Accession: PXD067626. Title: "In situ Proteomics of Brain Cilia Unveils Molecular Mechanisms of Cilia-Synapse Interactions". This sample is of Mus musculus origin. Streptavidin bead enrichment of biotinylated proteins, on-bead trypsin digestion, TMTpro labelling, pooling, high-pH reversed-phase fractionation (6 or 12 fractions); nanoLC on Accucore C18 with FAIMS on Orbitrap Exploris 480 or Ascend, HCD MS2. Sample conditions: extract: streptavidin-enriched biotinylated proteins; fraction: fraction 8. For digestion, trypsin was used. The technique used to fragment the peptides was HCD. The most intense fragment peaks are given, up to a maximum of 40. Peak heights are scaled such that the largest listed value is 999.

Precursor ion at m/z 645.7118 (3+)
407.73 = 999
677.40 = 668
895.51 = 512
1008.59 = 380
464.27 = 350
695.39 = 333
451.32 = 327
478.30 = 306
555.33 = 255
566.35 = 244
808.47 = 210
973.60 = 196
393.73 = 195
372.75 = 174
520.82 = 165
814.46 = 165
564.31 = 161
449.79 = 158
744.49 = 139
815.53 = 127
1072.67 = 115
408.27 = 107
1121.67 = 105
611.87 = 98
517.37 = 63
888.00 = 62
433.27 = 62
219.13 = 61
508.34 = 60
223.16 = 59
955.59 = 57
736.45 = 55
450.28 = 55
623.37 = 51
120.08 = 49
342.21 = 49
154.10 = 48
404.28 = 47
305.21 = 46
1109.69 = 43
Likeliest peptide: (+304.21)-QMLHILSLEDK(+304.21)
Confidence in the match: 0.99
Other contenders: nothing close
Modified residues: a TMTpro tag on the N-terminus and a TMTpro tag on K11
Elemental formula: C74[13C]14H149N17[15N]4O24S
Calculated mass: 1934.1156 Da
Precursor mass error: -1.1 ppm
Bonds covered: 10 of 10
Source protein: Phospholipid-transporting ATPase ABCA3 (Abca3, Q8R420)
Precursor neutral mass: 1934.114 Da
Stretches of unproven order: none
Peak identities:
m/z 305.21: whole tag
m/z 407.73: b4²⁺
m/z 433.27: b1
m/z 451.32: y1
m/z 464.27: b5²⁺
m/z 520.82: b6²⁺
m/z 555.33: b7-H2O²⁺
m/z 564.31: b2
m/z 566.35: y2
m/z 611.87: b8-H2O²⁺
m/z 677.40: b3
m/z 695.39: y3
m/z 808.47: y4
m/z 814.46: b4
m/z 895.51: y5
m/z 1008.59: y6
m/z 1121.67: y7